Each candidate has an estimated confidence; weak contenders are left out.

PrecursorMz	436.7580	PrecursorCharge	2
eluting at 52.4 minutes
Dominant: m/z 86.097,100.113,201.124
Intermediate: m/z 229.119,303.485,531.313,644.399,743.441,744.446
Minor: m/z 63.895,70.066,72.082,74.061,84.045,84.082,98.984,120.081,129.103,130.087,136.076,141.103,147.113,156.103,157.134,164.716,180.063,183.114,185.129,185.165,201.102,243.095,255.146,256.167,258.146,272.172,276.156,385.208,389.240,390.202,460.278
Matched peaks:
* 147.113 = y(1) +K
* 276.156 = y(2) +E
* 389.240 = y(3) +L
* 460.278 = y(4) +A
* 531.313 = y(5) +A
* 644.399 = y(6) +L
* 229.119 = b(2) +DI
* 129.103 = y(1)-18
* 130.087 = y(1)-17
* 258.146 = y(2)-18
* 201.124 = a(2)
* 157.134 = internal-LA-28
* 185.129 = internal-LA
* 256.167 = internal-LAA
* 385.208 = internal-AALE
* 84.045 = imm(E-18)
* 84.082 = imm(K-17)
* 86.097 = imm(L/I)
Proposed sequence: DILAALEK - 0.99
PTMs: none; Formula: C39H69N9O13; Monoisotopic mass: 871.5015 Da; Cleavages seen: 6 of 7; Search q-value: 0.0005; Measured neutral mass: 871.501 Da

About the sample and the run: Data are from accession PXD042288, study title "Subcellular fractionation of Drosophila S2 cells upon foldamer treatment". The sample under study is from Drosophila melanogaster. Conditions of this sample: material: cultured cells; medium: Schneider's Drosophila medium; time: 48 h. The proteins underwent trypsin digestion. Precursors were fragmented using HCD; instrument: Q Exactive HF.